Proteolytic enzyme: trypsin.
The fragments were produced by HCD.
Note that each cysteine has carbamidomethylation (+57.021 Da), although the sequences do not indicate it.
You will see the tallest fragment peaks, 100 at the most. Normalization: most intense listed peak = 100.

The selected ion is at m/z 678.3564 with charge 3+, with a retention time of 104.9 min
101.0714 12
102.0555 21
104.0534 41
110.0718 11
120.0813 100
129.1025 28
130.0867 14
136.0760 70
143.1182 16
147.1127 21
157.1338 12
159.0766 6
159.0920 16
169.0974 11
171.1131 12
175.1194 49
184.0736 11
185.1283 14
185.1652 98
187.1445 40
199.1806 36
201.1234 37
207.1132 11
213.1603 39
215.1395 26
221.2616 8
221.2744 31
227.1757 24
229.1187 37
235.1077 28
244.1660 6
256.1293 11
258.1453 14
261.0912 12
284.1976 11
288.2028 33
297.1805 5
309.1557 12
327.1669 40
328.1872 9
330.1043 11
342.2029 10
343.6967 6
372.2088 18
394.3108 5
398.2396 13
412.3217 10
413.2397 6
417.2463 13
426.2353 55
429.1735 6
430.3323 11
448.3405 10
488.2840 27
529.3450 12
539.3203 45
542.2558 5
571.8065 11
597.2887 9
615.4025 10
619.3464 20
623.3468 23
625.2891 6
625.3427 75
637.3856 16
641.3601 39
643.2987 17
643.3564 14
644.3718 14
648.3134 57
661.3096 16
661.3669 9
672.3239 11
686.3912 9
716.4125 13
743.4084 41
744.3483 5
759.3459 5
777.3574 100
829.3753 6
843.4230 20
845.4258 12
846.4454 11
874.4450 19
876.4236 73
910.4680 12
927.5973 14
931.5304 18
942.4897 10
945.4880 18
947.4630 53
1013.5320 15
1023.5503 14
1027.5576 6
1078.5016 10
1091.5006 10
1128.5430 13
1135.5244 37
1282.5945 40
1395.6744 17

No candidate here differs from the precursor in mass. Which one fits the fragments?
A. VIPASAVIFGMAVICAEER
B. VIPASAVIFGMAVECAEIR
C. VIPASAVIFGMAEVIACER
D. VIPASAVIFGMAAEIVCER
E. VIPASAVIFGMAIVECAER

B, peptide VIPASAVIFGMAVECAEIR. Per candidate, the matched b and y ions number 10 for A, 14 for B, 10 for C, 9 for D and 9 for E.

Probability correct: 99%
Annotated peaks: 102.0555: imm(E), 104.0534: imm(M), 120.0813: imm(F), 175.1194: y1, 185.1652: a2, 213.1603: b2, 256.1293: internal-PAS, 258.1453: internal-SAV, 284.1976: internal-AVI, 288.2028: y2, 327.1669: internal-PASA, 417.2463: y3, 426.2353: internal-PASAV, 488.2840: y4, 539.3203: b6, 648.3134: y5, 759.3459: y6-H2O, 777.3574: y6, 876.4236: y7, 947.4630: y8, 1078.5016: y9, 1135.5244: y10, 1282.5945: y11, 1395.6744: y12